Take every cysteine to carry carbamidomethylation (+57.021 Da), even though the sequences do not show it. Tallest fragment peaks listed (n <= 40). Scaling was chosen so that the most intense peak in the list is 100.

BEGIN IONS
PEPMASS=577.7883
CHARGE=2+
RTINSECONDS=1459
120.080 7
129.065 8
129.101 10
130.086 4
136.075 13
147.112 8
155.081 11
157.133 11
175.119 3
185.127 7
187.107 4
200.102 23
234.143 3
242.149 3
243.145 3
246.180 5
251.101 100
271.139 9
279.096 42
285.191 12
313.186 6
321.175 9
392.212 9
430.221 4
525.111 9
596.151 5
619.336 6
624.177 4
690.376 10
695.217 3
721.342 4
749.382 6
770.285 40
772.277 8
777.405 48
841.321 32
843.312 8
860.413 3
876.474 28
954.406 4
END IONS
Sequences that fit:
#1 DYVSANIASSK	99%
Modifications: none | Monoisotopic mass: 1153.5615 Da | Error: +0.5 ppm | Explained intensity: 59% | Bond coverage: 8 of 10 | Species: Caenorhabditis elegans | Neutral mass: 1153.562 Da | Residues whose order the peaks leave open: D1-Y2, N6-I7
Ions assigned:
y1+ 147.11
y2+ 234.14
y3+ 321.18
y4+ 392.21
y6+ 619.34
y7+ 690.38
y8+ 777.41
y9+ 876.47
b2+ 279.10
y1-H2O+ 129.10
y1-NH3+ 130.09
a2+ 251.10
int(IA-CO) 157.13
int(IA) 185.13
int(VS) 187.11
imm. Y 136.08

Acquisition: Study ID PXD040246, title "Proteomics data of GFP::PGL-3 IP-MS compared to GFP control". Sample: Caenorhabditis elegans. Sample conditions: material: embryos; treatment: heat stress (26 °C); extract: GFP-Trap immunoprecipitation. Digest: trypsin. The fragmentation method was HCD, and the measurements were made on Orbitrap Exploris 480.